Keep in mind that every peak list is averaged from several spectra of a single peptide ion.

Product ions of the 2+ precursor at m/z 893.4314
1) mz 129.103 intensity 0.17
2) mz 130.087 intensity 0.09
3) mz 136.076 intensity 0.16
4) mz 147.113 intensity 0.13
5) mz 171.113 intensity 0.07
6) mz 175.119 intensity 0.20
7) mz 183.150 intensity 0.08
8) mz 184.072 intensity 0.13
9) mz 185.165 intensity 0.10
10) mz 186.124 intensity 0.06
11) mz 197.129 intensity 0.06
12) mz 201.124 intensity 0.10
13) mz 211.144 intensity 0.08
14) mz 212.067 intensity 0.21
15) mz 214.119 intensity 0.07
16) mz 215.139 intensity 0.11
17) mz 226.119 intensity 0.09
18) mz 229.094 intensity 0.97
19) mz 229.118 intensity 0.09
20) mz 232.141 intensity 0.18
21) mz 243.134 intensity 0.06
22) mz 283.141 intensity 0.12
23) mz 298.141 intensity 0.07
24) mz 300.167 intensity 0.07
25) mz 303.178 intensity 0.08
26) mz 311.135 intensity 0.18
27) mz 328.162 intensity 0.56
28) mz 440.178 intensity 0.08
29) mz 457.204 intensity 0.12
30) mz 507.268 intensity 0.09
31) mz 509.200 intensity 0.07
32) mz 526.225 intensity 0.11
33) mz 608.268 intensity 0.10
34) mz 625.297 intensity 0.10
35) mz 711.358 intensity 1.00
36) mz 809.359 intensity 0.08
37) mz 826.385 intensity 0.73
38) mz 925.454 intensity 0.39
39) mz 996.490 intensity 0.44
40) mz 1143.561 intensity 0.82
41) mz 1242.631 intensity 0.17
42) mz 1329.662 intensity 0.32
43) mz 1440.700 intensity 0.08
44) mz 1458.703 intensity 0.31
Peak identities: 171.113 (AV internal); 175.119 (y_1); 186.124 (NV-CO internal); 201.124 (VE-CO internal); 212.067 (b_2-NH3); 214.119 (NV internal); 229.094 (b_2); 229.118 (VE internal); 232.141 (y_2); 300.167 (a_3); 303.178 (y_3); 311.135 (b_3-NH3); 328.162 (b_3); 440.178 (b_4-NH3); 457.204 (b_4); 507.268 (y_5); 526.225 (b_5-H2O); 625.297 (b_6-H2O); 711.358 (y_7); 809.359 (y_8-NH3); 826.385 (y_8); 925.454 (y_9); 996.490 (y_10); 1143.561 (y_11); 1242.631 (y_12); 1329.662 (y_13); 1440.700 (y_14-H2O); 1458.703 (y_14)
Best candidate: NNVESVFAVN[+0.9840]GFGFAGR (0.99)
PTMs: deamidation on N10; Calculated monoisotopic mass: 1784.8482 Da; Share of listed intensity explained: 83%; Backbone bonds with an ion: 13 of 16; Taxon: Escherichia coli; Order not fixed by the main ion series: G11-F12, G13-F14

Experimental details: This sample is of Escherichia coli origin. Dissociation method: HCD.